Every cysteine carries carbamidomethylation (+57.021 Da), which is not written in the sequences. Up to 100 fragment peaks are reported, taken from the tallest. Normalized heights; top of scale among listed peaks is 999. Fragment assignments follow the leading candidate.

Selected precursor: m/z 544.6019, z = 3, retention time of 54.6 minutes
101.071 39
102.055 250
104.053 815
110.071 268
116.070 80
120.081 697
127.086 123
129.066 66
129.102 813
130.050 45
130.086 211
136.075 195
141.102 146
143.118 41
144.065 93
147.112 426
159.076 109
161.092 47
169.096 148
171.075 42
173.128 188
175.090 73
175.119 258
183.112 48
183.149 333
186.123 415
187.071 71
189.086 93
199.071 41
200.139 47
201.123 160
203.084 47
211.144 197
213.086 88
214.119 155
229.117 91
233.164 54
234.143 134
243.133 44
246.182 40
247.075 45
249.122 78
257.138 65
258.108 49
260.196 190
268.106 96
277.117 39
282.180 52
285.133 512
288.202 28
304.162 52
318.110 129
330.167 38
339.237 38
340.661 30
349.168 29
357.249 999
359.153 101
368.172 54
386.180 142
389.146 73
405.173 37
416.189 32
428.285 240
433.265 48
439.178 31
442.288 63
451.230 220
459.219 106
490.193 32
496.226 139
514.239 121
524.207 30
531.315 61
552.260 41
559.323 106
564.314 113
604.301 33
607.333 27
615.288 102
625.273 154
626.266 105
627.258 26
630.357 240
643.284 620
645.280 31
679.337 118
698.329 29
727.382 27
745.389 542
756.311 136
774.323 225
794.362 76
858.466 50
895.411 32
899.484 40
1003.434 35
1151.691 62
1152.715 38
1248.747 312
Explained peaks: 101.071 is Imm-Q | 102.055 is Imm-E | 104.053 is Imm-M | 110.071 is Imm-H | 120.081 is Imm-F | 129.102 is y1-H2O | 130.086 is y1-NH3 | 141.102 is internal AP-CO | 147.112 is y1 | 159.076 is internal DA-CO | 169.096 is internal AP | 175.090 is internal AM-CO | 183.149 is internal PL-CO | 187.071 is internal DA | 201.123 is internal ID-CO | 203.084 is internal AM | 211.144 is internal PL | 229.117 is internal ID | 257.138 is a2 | 258.108 is internal QE | 260.196 is y2 | 282.180 is internal APL | 285.133 is b2 | 318.110 is internal DAM | 339.237 is y3-H2O | 357.249 is y3 | 359.153 is internal TQE | 368.172 is b3-H2O | 386.180 is b3 | 389.146 is internal QEM | 428.285 is y4 | 490.193 is internal TQEM | 496.226 is b4-H2O | 514.239 is b4 | 559.323 is y5 | 615.288 is y11-NH3 2+ | 625.273 is b5-H2O | 630.357 is y6 | 643.284 is b5 | 727.382 is y7-H2O | 745.389 is y7 | 756.311 is b6-H2O | 774.323 is b6 | 858.466 is y8
Putative peptide: FHTQEMIDAMAPLK
How sure: high
Molecular formula: C72H114N18O21S2 | Error: -0.5 ppm | Explained intensity: 69% | Neutral mass: 1630.784 Da

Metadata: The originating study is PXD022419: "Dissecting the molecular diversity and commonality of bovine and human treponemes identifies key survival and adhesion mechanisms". Sample details: material: cell pellet. Proteins were cut into peptides with trypsin. Instrument = Q Exactive.